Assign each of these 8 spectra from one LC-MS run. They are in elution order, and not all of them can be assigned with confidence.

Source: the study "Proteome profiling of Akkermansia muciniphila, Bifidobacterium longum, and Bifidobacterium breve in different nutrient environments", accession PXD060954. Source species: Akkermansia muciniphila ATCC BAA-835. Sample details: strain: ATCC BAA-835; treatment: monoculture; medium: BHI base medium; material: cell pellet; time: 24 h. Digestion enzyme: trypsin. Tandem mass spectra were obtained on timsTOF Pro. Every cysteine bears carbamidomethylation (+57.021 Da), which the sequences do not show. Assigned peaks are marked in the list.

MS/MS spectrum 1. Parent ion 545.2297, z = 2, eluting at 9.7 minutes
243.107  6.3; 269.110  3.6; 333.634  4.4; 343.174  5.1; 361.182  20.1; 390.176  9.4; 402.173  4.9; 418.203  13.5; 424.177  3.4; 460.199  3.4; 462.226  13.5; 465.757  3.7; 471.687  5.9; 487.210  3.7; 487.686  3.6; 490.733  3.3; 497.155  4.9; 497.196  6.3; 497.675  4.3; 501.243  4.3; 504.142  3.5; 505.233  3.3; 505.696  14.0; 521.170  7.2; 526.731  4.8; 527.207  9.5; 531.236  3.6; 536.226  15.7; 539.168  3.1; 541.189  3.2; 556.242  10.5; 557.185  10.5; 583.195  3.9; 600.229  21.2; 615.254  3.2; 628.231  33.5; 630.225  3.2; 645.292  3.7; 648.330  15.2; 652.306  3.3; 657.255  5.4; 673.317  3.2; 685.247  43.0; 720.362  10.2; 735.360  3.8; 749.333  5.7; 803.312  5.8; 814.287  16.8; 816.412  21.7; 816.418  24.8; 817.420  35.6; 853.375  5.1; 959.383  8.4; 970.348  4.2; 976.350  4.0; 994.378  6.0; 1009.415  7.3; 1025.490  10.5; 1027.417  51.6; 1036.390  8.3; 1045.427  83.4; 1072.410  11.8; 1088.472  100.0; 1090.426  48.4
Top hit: no confident match

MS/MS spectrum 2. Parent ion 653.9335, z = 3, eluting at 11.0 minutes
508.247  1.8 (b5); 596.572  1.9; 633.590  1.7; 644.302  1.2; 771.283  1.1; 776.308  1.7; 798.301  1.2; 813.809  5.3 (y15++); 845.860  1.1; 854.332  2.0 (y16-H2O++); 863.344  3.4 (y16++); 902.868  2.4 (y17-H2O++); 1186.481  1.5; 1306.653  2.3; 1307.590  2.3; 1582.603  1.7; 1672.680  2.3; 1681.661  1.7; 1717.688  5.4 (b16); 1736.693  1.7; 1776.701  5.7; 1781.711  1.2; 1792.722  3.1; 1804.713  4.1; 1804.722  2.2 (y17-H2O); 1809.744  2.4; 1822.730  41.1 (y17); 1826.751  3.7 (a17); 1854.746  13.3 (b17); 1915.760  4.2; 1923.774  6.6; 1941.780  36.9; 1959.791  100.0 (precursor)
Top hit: HPVSSPMTAEEGTAFHHS with a calcium ion in place of two protons (+37.947 Da) (unlocalised) (toss-up)

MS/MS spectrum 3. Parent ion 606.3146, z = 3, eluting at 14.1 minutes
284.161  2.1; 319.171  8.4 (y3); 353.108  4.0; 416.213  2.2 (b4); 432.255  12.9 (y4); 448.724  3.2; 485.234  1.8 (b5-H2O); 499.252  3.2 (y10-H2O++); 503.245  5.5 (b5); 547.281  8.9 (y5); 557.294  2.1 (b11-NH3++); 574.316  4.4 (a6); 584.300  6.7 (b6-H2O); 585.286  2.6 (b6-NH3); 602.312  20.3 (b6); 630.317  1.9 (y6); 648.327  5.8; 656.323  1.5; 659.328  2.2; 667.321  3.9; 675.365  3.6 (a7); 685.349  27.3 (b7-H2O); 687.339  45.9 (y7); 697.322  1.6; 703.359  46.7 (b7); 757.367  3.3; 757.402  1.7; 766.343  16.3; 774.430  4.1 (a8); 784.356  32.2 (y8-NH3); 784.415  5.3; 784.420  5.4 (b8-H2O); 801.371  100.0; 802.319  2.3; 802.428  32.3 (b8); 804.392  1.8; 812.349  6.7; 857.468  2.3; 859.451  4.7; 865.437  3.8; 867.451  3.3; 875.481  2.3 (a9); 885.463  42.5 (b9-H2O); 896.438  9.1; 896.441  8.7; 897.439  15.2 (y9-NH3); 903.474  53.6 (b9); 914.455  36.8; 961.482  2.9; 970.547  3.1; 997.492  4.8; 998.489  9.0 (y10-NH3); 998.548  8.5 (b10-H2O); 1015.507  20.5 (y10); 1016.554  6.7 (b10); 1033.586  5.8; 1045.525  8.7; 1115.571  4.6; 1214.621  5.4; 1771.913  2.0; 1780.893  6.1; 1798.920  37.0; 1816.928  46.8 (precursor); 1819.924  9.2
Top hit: KGTESVTVTLNGT(-18.01)DISGR (likely)

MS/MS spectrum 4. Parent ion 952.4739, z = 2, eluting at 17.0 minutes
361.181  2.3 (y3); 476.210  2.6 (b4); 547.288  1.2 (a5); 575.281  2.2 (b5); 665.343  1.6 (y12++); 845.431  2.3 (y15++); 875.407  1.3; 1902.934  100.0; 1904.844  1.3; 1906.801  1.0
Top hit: VDFNVPLKDGEITN(+0.98)DAR (toss-up)

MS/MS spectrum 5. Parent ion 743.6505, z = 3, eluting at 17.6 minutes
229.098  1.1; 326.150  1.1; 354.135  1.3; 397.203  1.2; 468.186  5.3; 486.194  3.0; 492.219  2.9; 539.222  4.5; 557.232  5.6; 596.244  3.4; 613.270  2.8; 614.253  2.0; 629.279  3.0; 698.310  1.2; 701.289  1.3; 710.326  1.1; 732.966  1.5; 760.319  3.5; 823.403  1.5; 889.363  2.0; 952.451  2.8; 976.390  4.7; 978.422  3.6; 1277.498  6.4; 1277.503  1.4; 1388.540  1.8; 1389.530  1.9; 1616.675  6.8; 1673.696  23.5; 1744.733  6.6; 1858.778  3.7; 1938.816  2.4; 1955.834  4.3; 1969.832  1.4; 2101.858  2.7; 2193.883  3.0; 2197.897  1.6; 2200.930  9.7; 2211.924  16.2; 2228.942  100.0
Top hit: no peptide assigned

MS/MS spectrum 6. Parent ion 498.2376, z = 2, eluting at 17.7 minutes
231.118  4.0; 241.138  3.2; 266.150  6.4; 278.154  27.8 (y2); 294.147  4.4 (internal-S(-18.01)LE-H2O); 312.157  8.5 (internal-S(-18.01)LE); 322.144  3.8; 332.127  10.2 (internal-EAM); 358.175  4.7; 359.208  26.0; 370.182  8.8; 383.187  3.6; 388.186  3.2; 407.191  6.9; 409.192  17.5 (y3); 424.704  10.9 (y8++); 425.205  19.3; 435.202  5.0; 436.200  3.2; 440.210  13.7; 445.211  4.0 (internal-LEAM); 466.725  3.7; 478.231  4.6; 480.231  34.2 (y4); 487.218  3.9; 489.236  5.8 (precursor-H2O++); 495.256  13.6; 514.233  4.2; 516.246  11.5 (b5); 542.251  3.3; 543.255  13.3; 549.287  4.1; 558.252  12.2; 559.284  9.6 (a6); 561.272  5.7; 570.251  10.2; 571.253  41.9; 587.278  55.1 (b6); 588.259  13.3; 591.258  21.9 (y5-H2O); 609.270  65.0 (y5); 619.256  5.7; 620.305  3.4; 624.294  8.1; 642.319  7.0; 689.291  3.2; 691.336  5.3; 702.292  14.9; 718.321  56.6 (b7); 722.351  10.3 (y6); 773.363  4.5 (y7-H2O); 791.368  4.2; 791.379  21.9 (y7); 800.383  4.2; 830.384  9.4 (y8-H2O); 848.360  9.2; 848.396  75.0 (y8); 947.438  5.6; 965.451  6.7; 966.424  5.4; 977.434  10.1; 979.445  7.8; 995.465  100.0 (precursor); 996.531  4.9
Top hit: FGS(-18.01)LEAMMK (very likely)
Modified residues: dehydration on S3 | Species: Akkermansia muciniphila

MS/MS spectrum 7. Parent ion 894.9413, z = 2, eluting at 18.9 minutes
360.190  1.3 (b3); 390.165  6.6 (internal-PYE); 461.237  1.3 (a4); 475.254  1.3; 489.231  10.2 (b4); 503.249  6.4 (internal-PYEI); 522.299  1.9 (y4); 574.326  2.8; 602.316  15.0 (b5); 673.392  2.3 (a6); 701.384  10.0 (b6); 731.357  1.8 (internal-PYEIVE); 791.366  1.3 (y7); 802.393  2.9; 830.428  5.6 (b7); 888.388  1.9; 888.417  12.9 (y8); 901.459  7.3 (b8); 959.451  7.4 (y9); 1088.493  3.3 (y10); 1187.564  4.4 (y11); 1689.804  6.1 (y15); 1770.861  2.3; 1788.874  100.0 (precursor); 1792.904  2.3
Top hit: VPYEIVEAPN(-17.03)GDAYIR (likely)

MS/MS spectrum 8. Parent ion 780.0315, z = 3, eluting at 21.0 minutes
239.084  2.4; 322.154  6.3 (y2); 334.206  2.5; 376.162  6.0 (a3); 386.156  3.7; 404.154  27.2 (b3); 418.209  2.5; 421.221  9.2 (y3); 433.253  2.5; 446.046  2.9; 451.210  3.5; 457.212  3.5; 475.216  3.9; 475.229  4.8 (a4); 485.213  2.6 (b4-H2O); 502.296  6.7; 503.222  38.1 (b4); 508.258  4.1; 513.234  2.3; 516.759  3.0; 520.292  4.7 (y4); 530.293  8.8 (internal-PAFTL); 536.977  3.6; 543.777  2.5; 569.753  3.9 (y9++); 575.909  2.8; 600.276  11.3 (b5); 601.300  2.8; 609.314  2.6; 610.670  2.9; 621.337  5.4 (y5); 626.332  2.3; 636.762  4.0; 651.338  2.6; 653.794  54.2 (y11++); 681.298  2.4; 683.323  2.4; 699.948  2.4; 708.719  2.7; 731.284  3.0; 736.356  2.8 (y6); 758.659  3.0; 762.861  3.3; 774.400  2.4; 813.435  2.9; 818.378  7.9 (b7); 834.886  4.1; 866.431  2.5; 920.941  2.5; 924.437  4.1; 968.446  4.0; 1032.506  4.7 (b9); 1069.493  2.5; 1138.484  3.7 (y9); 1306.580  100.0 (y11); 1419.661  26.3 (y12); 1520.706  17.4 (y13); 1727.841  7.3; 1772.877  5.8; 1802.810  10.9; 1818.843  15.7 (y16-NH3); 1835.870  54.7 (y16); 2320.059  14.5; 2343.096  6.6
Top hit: GW(+31.99)QVPAFTLPANCQDTVVM(+15.99)R (very likely)
Modified residues: dioxidation on W2 and oxidation on M19 | Species: Akkermansia muciniphila